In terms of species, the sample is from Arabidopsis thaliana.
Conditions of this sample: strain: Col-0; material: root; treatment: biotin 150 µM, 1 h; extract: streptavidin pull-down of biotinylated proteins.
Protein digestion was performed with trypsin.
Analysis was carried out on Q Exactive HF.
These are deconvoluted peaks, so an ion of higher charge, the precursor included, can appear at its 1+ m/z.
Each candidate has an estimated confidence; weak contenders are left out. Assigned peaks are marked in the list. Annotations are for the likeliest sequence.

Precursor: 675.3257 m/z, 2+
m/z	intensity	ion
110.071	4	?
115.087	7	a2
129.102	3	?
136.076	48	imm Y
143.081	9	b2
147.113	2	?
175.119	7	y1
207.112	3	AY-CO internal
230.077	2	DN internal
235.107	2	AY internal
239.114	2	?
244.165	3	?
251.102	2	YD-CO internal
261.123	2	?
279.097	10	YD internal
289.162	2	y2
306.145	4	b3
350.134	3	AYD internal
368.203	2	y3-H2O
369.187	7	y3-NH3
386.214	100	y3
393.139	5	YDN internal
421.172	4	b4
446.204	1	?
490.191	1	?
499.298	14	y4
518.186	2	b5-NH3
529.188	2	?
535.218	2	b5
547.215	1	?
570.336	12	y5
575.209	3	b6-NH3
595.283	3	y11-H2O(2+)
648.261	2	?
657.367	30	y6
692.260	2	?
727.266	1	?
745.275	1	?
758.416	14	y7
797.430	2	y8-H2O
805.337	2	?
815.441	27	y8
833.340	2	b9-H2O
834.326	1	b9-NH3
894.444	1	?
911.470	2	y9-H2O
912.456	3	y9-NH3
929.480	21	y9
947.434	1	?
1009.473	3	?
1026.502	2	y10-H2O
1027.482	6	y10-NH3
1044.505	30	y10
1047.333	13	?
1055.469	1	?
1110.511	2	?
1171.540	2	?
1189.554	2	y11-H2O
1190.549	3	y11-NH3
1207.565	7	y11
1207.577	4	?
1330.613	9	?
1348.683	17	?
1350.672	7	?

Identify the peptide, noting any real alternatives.
AAYDNGTSAIPNR
Probability: 0.99

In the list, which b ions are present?
b2, b3, b4 and b5.

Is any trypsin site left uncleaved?
None were missed.

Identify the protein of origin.
Phenylalanine ammonia-lyase 1 (PAL1, P35510), residues 648 to 660; number of other genes with the same peptide: 1.

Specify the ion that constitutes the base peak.
What appears at m/z 386.214 is y3, namely the last 3 residues (PNR), charge 1+.